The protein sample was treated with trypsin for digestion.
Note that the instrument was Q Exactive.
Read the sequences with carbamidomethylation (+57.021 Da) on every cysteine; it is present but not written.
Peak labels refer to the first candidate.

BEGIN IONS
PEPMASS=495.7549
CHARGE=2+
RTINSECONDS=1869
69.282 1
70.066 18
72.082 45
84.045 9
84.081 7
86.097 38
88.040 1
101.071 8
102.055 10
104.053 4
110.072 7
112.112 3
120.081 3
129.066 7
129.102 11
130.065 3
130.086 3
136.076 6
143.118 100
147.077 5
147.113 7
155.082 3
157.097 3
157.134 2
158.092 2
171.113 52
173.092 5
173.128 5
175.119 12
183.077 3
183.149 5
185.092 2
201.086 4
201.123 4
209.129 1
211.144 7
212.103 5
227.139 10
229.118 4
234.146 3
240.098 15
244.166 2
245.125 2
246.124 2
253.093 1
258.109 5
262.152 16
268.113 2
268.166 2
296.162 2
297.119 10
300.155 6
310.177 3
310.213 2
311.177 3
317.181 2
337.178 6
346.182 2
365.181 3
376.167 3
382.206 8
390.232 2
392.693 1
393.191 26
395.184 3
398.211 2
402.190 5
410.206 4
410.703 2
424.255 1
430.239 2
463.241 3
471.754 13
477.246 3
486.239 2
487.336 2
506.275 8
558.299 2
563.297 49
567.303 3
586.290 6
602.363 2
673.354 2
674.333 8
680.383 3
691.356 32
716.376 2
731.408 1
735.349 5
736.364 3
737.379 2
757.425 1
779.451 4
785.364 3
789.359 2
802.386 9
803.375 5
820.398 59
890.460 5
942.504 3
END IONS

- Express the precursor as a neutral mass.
  First m/z − 1.00728, then × 2: 989.495 Da.

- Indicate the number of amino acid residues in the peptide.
  It has 9 residues.

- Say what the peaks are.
  175.119: y1
262.152: y2
393.191: y3
506.275: y4
563.297: y5
691.356: y6
346.182: y6(2+)
820.398: y7
410.703: y7(2+)
171.113: b2
300.155: b3
158.092: y1-NH3
245.125: y2-NH3
376.167: y3-NH3
674.333: y6-NH3
337.178: y6-H2O(2+)
802.386: y7-H2O
803.375: y7-NH3
402.190: y7-NH3(2+)
410.206: b4-H2O
143.118: a2
201.123: int(VE-CO)
229.118: int(VE)
240.098: int(EQ-H2O)
258.109: int(EQ)
72.082: immonium V
84.045: immonium E-H2O
86.097: immonium L/I
101.071: immonium Q
102.055: immonium E
104.053: immonium M

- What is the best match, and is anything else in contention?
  {"AVEQGLMSR": "99%"}

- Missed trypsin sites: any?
  No missed cleavages.

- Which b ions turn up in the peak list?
  b2 and b3.